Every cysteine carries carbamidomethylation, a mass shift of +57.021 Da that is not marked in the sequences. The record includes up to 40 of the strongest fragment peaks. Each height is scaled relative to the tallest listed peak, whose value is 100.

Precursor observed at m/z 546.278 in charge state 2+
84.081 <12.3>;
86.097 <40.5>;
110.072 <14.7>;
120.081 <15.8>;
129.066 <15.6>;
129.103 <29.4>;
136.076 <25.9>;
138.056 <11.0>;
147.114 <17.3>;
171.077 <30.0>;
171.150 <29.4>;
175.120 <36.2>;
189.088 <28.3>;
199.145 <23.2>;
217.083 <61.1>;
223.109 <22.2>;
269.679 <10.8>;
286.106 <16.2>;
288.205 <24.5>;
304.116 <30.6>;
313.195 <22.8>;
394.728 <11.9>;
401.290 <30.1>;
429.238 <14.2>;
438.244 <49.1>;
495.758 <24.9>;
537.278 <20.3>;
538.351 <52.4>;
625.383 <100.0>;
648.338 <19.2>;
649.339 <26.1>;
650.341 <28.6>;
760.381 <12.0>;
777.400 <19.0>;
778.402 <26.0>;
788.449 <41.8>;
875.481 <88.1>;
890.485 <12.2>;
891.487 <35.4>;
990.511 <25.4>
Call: TDSYSHILR - 99%
PTMs: none
Molecular formula: C47H74N14O16
Theoretical neutral mass: 1090.5407 Da
Bonds covered: 8 of 8
Observed mass: 1090.541 Da
Residues the ladder does not order: none
Labelled peaks: 86.097: imm(L/I), 110.072: imm(H), 136.076: imm(Y), 175.120: y1, 189.088: a2, 217.083: b2, 269.679: y4^2, 286.106: b3-H2O, 288.205: y2, 304.116: b3, 313.195: y5^2, 394.728: y6^2, 401.290: y3, 429.238: y7-H2O^2, 438.244: y7^2, 495.758: y8^2, 537.278: parent-H2O^2, 538.351: y4, 625.383: y5, 788.449: y6, 875.481: y7, 990.511: y8

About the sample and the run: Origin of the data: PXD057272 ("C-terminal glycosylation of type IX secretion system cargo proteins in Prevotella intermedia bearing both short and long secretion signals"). organism=Prevotella intermedia ATCC 25611 = DSM 20706. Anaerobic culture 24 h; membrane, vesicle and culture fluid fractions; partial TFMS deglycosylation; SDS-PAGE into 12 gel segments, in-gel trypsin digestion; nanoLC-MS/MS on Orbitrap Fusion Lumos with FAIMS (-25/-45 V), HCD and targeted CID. Conditions of this sample: strain: ATCC 25611; medium: brain-heart infusion and tryptic soy broth with hemin, vitamin K and cysteine; time: 24 h growth. The proteins underwent trypsin digestion. The mass spectrometer used for acquisition was Orbitrap Fusion Lumos.